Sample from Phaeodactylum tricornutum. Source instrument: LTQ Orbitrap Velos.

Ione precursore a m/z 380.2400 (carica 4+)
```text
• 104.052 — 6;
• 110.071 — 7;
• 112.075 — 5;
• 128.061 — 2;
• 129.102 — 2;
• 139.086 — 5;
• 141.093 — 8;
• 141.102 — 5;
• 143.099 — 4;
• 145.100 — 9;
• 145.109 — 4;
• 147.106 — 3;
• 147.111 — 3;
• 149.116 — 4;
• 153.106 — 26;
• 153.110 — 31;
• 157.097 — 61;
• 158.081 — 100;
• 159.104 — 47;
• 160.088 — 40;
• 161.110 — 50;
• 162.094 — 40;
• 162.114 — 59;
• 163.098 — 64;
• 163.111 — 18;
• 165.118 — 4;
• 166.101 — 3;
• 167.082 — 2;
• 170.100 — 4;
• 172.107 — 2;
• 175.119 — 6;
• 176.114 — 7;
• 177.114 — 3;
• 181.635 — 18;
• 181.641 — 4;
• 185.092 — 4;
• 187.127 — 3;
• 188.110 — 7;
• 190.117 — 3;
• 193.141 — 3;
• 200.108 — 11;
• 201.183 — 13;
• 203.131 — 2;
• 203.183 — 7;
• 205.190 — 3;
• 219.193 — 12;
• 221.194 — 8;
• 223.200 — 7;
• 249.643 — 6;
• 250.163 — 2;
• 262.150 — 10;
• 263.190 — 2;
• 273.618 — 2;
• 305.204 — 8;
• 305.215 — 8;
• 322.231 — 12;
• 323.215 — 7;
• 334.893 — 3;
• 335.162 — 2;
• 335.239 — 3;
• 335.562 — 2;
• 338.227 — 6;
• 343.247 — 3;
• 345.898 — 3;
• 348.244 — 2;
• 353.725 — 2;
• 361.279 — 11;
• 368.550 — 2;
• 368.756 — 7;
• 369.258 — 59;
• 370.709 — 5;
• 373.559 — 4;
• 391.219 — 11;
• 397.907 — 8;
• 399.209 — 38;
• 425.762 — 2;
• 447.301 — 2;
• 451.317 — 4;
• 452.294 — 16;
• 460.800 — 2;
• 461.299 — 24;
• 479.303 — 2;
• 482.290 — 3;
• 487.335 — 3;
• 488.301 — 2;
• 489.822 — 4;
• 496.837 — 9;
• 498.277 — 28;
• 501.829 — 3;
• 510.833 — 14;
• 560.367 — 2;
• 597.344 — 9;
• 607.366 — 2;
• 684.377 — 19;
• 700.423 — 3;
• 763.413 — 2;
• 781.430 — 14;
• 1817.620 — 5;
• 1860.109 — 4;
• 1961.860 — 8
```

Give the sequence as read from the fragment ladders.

Precursor m/z 380.2400 at 4+ works out to 1516.931 Da neutral mass.

Take water plus a proton (19.018) as the start and read the y series from the C-terminus:
y1 175.119: +156.101 = R
y2 262.150: +87.031 = S
y3 399.209: +137.059 = H
y4 498.277: +99.068 = V
y5 597.344: +99.067 = V
y6 684.377: +87.033 = S
y7 781.430: +97.053 = P
The last y ion falls 736.51 short of MH+, which corresponds to K(+304.21) with the terminal +304.21

[+304.2054]-K[+304.2054]PSVVHSR matches; calculated mass 1516.930 Da.

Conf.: confident, 99%
Peak annotations:
  369.258 b1(2+)
  399.209 y3
  498.277 y4
  461.299 b3(2+)
  684.377 y6
  452.294 b3-H2O(2+)
  781.430 y7
  510.833 b4(2+)
  200.108 y3(2+)
  391.219 y7(2+)
  262.150 y2
  597.344 y5
  305.215 tag ion
  110.071 Imm-H
  249.643 y4(2+)
  175.119 y1
  501.829 b4-H2O(2+)
  560.367 b5(2+)
  763.413 y7-H2O